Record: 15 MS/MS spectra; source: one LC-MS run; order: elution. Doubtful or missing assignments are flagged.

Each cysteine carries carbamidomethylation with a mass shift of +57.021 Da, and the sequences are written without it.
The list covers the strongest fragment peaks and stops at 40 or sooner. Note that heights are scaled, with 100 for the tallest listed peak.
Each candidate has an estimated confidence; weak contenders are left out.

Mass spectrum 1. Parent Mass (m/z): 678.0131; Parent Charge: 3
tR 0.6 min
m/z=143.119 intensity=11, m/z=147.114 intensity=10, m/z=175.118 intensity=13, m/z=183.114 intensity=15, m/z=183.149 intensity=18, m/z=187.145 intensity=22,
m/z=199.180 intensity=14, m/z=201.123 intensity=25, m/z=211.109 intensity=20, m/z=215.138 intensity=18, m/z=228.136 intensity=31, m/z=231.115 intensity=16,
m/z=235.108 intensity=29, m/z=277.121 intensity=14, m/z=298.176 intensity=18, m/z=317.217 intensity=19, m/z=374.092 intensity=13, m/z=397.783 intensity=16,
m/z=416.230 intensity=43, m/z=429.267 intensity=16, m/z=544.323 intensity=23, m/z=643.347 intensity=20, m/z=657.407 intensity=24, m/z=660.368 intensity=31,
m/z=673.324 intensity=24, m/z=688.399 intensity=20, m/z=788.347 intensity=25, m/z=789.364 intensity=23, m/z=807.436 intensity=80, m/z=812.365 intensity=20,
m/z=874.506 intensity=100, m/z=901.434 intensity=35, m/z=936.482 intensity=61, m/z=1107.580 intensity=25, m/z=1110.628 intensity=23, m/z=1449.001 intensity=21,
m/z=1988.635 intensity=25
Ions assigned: 807.436 = y7+, 936.482 = y8+, 660.368 = y6+, 201.123 = y4-NH3++, 643.347 = y6-NH3+, 317.217 = y3+, 147.114 = y1+
Hits:
1. M[Oxidation]SFGFIGINLEFQNTGIK (moderate)
2. MSFEFIGIGLEFQNTGIK isolated at M+1 (very low)

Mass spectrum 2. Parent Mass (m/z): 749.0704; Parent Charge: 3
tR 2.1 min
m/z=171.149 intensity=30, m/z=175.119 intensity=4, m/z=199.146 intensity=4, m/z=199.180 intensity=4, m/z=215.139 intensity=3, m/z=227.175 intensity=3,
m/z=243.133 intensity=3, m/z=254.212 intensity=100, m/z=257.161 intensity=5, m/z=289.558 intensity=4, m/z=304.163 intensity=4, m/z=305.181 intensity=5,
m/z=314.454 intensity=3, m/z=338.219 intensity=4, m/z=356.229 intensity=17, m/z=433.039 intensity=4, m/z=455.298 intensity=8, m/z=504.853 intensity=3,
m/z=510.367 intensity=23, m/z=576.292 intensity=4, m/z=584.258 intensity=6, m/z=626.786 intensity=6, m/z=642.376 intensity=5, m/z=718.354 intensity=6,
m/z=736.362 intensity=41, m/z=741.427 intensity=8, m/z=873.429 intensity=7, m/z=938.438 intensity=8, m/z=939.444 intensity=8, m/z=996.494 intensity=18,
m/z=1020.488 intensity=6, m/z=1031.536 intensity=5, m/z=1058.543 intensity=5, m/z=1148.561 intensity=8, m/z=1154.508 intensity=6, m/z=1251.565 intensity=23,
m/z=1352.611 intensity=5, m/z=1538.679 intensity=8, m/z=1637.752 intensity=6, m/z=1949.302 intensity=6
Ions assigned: nothing assigned
Hits: not identified

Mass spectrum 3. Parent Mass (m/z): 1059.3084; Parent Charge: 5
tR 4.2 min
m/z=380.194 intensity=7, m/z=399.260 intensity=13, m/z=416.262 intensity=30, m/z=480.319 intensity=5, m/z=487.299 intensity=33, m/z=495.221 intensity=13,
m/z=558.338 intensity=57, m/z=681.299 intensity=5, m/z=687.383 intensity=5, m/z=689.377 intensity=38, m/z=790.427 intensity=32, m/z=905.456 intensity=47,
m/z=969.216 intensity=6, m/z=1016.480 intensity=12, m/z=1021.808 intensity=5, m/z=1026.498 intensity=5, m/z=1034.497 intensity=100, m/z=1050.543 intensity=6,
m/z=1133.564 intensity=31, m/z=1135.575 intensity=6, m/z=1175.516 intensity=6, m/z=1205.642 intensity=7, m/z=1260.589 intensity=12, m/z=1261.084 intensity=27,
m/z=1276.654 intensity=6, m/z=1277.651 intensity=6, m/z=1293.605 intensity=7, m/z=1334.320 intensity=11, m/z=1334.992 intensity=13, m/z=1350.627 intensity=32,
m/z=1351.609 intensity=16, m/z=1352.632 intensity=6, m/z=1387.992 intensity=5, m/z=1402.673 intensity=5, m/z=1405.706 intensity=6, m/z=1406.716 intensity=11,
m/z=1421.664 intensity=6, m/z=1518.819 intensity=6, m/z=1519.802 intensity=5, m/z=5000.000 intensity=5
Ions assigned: nothing assigned
Hits: none found

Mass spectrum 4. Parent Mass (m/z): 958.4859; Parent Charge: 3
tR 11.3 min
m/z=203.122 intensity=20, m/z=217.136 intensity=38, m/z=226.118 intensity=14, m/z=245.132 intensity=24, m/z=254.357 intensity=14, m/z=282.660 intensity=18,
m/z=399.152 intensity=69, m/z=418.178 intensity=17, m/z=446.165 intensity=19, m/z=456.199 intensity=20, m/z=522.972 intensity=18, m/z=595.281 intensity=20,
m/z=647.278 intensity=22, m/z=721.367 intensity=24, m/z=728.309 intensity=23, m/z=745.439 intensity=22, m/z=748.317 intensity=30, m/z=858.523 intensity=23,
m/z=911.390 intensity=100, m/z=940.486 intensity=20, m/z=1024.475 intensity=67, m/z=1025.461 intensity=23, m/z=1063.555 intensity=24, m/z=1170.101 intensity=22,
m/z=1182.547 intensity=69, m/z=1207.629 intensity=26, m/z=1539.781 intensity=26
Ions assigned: nothing assigned
Hits: not identified

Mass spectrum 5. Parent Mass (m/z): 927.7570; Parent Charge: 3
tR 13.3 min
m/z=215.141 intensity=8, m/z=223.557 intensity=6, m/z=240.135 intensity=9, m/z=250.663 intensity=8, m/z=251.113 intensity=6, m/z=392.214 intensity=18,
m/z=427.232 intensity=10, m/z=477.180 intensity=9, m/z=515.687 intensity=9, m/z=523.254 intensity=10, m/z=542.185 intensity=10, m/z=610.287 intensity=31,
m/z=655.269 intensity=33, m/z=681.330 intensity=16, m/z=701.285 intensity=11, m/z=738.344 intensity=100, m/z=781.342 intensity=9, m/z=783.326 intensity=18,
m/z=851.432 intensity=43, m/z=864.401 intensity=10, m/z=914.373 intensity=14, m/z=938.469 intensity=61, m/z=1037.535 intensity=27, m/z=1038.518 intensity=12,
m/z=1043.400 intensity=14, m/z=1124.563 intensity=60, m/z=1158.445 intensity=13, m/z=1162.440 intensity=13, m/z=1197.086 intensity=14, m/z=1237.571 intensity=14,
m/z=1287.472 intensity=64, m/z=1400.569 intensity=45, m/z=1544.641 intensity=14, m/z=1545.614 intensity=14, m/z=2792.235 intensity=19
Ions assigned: nothing assigned
Hits: none found

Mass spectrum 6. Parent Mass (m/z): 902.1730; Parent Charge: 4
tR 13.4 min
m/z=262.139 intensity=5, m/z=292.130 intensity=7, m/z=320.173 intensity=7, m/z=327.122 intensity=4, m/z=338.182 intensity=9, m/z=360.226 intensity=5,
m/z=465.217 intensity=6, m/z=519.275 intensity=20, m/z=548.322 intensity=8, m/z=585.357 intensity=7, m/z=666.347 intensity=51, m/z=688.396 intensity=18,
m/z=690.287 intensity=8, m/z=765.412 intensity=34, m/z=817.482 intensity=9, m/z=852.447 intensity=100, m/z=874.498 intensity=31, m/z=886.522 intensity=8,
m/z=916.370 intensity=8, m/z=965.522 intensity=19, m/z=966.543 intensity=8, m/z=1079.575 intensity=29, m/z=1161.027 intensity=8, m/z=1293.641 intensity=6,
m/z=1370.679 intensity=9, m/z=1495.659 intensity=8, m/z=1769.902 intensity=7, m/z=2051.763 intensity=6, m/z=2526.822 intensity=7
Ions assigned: nothing assigned
Hits: no confident match

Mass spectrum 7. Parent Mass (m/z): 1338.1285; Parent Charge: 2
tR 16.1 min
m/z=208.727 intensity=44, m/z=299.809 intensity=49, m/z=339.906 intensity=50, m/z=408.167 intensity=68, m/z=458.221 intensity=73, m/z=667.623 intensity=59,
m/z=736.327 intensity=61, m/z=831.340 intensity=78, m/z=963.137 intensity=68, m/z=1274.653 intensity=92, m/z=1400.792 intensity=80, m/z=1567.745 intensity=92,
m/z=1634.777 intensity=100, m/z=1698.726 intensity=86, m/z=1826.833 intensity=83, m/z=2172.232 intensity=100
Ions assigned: 1634.777 = y14-CH4SO+, 1567.745 = y13+, 1826.833 = y15+, 458.221 = b4+, 736.327 = b6+
Hits:
1. ITNEMFIQMTQPIYDSLM[Oxidation]NVDR (low)

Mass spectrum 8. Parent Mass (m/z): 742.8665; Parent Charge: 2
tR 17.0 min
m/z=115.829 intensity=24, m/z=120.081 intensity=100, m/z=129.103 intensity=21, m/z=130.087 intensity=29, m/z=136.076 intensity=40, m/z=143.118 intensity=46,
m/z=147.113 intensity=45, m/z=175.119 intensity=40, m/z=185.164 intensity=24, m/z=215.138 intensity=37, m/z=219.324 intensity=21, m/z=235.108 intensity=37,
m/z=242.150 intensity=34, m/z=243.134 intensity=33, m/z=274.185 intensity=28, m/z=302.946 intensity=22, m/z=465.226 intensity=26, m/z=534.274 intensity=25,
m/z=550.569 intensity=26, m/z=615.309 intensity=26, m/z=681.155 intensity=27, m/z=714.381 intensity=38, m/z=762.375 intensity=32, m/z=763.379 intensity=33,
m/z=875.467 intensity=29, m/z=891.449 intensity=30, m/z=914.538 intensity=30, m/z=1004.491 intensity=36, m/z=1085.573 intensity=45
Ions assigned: nothing assigned
Hits: unidentified

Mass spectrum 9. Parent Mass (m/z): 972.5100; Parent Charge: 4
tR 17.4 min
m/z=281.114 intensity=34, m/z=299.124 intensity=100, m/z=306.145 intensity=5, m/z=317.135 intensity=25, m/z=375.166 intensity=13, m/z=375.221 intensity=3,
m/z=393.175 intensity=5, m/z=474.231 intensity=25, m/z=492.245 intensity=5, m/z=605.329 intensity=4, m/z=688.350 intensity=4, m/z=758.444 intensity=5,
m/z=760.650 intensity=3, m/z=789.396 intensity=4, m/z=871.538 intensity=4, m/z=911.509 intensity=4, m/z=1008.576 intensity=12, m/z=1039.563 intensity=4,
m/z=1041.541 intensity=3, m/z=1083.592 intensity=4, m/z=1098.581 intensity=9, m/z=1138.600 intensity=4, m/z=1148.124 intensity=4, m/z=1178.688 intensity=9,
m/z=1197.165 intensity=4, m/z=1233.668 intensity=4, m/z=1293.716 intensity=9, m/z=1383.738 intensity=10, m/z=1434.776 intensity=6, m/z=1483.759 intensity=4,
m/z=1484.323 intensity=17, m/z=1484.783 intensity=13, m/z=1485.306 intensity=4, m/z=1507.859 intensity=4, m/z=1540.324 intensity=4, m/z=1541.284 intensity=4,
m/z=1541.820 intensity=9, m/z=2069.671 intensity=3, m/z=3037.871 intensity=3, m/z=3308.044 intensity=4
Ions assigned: nothing assigned
Hits: not identified

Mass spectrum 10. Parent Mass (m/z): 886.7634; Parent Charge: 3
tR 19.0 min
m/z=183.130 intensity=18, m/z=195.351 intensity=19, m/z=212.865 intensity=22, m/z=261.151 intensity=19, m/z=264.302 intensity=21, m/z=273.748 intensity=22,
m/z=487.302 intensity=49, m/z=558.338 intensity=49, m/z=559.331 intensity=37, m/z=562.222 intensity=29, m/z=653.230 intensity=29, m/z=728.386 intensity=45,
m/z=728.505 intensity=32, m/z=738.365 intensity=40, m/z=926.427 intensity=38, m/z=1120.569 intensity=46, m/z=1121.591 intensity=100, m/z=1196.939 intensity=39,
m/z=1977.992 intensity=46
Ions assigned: 1977.992 = b20+, 738.365 = y7+
Hits:
1. GQSGFFGSNRPTRSPAVSSGTRGFNS (very low)

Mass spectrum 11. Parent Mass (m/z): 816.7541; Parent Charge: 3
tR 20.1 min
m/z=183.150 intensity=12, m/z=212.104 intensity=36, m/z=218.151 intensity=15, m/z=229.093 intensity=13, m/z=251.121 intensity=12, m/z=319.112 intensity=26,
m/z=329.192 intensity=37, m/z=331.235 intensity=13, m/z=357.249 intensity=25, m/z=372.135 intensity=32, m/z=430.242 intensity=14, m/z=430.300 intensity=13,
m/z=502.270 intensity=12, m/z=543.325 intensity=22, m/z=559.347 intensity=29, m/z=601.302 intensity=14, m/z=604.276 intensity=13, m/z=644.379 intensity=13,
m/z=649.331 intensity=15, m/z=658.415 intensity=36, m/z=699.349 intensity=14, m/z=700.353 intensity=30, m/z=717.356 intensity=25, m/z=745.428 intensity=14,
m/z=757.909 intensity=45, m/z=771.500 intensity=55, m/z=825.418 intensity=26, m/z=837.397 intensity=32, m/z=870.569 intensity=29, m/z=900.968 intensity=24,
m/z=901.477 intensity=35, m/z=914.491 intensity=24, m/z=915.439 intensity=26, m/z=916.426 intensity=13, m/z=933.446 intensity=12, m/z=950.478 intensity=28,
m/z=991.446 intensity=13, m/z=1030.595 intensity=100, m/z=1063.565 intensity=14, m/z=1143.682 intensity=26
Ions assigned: nothing assigned
Hits: no peptide assigned

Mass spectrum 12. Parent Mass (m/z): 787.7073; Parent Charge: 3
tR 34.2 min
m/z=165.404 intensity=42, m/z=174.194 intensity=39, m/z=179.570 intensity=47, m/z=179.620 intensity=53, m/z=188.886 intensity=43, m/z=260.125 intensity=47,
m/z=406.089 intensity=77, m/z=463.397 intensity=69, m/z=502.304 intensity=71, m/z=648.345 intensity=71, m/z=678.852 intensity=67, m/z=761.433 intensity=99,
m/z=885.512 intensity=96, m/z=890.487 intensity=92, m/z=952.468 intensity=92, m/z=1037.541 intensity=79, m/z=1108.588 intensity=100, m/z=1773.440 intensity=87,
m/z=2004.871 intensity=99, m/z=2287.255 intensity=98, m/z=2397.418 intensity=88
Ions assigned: nothing assigned
Hits: unassigned

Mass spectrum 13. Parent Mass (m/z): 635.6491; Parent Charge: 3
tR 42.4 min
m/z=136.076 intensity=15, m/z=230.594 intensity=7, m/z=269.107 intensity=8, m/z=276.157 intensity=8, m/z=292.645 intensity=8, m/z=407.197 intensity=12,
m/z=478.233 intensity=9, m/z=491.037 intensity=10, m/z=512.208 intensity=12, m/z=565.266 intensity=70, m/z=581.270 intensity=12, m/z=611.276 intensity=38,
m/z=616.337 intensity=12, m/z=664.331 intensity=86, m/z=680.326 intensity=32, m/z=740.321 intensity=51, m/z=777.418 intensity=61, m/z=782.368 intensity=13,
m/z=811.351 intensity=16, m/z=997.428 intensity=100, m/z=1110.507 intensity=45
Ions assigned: nothing assigned
Hits: unassigned
A peptide near this m/z would explain some peaks: HMGWVEAADLIVSAM[Oxidation]EK (3+, m/z 634.97): 269.107 = b2+, 276.157 = y2+, 512.208 = b4+, 611.276 = b5+, 680.326 = y6+, 740.321 = b6+, 811.351 = b7+, 1110.507 = b10+

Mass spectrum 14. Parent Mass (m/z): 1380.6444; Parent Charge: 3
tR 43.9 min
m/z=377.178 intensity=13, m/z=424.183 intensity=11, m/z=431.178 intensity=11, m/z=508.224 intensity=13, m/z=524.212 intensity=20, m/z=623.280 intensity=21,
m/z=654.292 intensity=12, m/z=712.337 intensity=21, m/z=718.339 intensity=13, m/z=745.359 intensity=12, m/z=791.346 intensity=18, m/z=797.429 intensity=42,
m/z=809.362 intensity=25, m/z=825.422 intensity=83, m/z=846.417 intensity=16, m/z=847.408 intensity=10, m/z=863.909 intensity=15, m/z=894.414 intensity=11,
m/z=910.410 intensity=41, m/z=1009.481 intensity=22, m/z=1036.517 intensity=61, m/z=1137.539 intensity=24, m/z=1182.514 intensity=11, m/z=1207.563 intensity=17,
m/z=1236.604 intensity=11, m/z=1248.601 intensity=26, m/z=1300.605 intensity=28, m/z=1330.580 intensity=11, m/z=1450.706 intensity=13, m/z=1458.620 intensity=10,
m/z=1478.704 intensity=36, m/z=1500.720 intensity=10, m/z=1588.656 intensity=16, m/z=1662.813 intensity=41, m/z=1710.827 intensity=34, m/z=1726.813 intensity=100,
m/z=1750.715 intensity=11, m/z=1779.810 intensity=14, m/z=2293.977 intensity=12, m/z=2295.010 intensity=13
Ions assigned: nothing assigned
Hits: unidentified

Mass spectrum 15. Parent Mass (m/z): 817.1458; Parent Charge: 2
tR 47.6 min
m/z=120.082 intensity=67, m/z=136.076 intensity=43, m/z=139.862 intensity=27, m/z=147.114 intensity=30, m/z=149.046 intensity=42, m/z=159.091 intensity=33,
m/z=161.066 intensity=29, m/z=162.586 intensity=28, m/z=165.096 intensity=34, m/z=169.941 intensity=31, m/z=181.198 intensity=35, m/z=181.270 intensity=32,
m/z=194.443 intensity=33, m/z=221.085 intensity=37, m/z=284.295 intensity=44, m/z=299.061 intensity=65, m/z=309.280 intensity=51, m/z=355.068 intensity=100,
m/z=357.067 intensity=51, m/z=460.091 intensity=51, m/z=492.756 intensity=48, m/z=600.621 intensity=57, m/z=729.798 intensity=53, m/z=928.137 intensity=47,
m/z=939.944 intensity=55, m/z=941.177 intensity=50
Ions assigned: nothing assigned
Hits: unidentified

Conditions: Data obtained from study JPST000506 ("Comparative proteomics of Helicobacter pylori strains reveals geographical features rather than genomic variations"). Recorded for this sample: organism: Helicobacter pylori. For digestion, trypsin was used.